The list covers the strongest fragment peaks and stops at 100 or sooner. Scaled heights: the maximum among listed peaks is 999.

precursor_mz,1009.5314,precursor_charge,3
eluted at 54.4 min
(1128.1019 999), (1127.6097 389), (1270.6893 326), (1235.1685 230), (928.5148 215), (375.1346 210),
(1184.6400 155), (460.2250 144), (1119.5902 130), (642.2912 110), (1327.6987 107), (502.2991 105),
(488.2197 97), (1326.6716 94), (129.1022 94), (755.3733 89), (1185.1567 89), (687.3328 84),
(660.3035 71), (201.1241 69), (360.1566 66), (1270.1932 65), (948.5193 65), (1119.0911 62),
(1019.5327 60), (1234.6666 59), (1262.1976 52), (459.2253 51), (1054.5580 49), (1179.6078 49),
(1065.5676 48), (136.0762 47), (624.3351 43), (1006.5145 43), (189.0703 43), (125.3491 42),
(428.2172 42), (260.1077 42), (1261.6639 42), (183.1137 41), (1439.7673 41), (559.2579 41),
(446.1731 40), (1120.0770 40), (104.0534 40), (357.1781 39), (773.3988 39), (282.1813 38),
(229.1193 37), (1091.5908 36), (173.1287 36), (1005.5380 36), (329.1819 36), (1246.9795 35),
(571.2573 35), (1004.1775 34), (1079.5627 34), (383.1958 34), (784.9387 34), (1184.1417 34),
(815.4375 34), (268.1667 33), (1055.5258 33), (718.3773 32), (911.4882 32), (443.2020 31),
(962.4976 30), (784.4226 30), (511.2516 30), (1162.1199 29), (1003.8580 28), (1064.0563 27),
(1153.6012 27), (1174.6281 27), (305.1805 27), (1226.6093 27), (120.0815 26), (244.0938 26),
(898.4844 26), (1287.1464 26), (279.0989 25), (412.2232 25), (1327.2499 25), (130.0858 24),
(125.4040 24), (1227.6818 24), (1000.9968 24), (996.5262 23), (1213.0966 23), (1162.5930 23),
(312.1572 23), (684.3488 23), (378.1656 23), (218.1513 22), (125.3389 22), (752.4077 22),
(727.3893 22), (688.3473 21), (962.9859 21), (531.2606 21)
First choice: MGADIATIPFDVLDKLFNHPLTDNGIAK
Confidence: 50%
Alternatives: MGADIATIPFDVIDKLFNHPLTDNGIAK, probability 50%
Fragment annotation (best match): 104.05 (imm(M)), 120.08 (imm(F)), 129.10 (y1-H2O), 130.09 (y1-NH3), 189.07 (b2), 201.12 (y2-NH3), 218.15 (y2), 244.09 (GAD internal), 260.11 (b3), 357.18 (GADI internal), 360.16 (PFD internal), 375.13 (b4), 459.23 (PFDV internal), 460.23 (a5), 488.22 (b5), 502.30 (y5), 531.26 (a6), 559.26 (b6), 642.29 (b7-H2O), 660.30 (b7), 687.33 (PFDVLD internal), 718.38 (y7), 755.37 (b8-H2O), 773.40 (b8), 898.48 (y16^2), 911.49 (y9-NH3), 928.51 (y9), 996.53 (y18-H2O^2), 1003.86 (precursor-NH3^3), 1005.54 (y18^2), 1065.57 (y10), 1119.09 (y20-NH3^2), 1119.59 (y20-NH3^2 isotope), 1127.61 (y20^2), 1128.10 (y20^2 isotope), 1162.59 (y11-NH3), 1179.61 (y11), 1184.14 (y21^2), 1234.67 (y22^2), 1261.66 (y23-NH3^2), 1270.19 (y23^2), 1326.67 (y12), 1439.77 (y13)

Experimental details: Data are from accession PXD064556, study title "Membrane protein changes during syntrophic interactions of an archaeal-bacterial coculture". The study covers Nitratidesulfovibrio vulgaris str. Hildenborough and Methanococcus maripaludis S2. Recorded for this sample: treatment: monoculture; material: whole cells; medium: CCMA medium, anaerobic, 37 °C; time: stationary phase. Peptides were generated by digestion with trypsin. The instrument was Orbitrap Exploris 480, and the fragmentation method was HCD.